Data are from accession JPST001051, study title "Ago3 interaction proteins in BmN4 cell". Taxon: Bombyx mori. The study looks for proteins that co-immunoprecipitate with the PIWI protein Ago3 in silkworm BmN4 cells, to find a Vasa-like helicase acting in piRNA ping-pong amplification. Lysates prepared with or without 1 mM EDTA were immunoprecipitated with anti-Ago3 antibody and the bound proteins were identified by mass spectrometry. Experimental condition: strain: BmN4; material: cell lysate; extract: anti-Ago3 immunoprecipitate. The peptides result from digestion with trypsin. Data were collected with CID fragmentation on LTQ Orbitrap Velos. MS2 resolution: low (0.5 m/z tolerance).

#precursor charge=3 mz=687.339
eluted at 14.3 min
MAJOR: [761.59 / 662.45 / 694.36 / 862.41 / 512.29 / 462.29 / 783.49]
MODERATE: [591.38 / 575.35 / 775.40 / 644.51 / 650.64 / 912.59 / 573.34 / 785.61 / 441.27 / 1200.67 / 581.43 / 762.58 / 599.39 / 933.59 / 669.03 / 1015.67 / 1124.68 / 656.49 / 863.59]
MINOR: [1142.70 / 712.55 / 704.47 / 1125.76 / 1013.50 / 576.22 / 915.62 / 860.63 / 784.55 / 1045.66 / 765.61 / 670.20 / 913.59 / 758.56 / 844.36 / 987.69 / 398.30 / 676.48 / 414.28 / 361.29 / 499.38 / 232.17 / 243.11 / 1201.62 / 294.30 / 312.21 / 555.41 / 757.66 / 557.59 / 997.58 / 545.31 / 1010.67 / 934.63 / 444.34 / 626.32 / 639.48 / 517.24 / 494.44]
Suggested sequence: VTLENVETEANVGEGEITR - moderate
Precursor neutral mass: 2058.995 Da
Peak assignments:
761.59	y7+
575.35	y5+
650.64	b12++
785.61	b7+
1200.67	b11+
762.58	y7+ isotope
1015.67	b9+
656.49	b6+
704.47	y6+
576.22	y5+ isotope
860.63	y8+
1045.66	y10+
499.38	b9-H2O++
1201.62	b11+ isotope
997.58	b9-H2O+
639.48	b6-NH3+